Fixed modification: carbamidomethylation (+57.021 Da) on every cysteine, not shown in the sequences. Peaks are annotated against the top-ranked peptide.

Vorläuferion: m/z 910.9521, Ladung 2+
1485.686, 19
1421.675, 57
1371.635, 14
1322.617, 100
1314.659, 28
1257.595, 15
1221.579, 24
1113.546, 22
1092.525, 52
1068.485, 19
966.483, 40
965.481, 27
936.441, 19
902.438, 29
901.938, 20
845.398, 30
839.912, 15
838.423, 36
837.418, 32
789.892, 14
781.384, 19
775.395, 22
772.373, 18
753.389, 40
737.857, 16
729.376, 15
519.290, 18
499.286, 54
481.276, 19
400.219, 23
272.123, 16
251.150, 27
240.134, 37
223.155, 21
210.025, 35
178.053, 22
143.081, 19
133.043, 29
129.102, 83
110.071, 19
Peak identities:
y7 936.441
y9 1092.525
y10 1221.579
y11 1322.617
y12 1421.675
y13++ 775.395
y14++ 839.912
b2 143.081
b3 272.123
b4 400.219
b5 499.286
b7 729.376
b13++ 737.857
b14++ 781.384
b15++ 845.398
b5-H2O 481.276
b14-H2O++ 772.373
parent-H2O++ 901.938
parent-NH3++ 902.438
imm(C(cam)) 133.043
Top candidate: AAEKVTEGVRCICSQL
Match confidence: 0.99
Modifications: only the fixed ones | Formula: C74H129N23O26S2 | Intensity explained: 51% | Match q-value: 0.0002 | Taxon: Homo sapiens | Neutral mass: 1819.890 Da | Order not shown by the fragments: G8-V9, R10-C13

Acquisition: This one is from Homo sapiens. Recorded for this sample: material: prefrontal cortex, sarkosyl-insoluble filament extract; clinical group: FTLD-TDP type C; extract: sarkosyl-insoluble, chymotrypsin digest; fraction: 4. Proteins were digested with chymotrypsin. MS/MS on Q Exactive Plus, fragmentation by HCD.